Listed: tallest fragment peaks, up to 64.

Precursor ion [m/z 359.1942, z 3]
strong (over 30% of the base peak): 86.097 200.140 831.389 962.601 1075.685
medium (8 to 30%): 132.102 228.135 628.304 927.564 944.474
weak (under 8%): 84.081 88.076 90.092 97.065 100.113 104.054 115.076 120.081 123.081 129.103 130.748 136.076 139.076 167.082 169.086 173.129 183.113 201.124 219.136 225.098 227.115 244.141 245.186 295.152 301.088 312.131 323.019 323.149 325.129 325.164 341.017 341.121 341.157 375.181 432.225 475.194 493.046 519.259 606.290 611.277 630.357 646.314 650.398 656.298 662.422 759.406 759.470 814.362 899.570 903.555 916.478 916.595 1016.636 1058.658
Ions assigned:
ion	m/z
y1 +L	132.102
y2 +L	245.186
y5 +NRD	630.357
b2 +SR	244.141
b3 +M	375.181
b7	831.389
b8 +L	944.474
b2-NH3	227.115
b7-NH3	814.362
a8	916.478
imm. L/I	86.097
imm. M	104.054
Candidate: SRMANRDLL
Probability correct: 99%
Modifications: none; Calculated monoisotopic mass: 1074.5604 Da; Cleavages seen: 5 of 8; Source protein: Annexin A7 (ANXA7, P20073); Species: Homo sapiens

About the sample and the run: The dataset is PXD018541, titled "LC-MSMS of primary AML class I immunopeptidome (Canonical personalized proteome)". organism=Homo sapiens. Conditions of this sample: material: xenograft tumor from NSG mouse; clinical group: acute myeloid leukemia; extract: MHC class I peptides. Enzyme: none (no digestion step). Acquired on Q Exactive HF.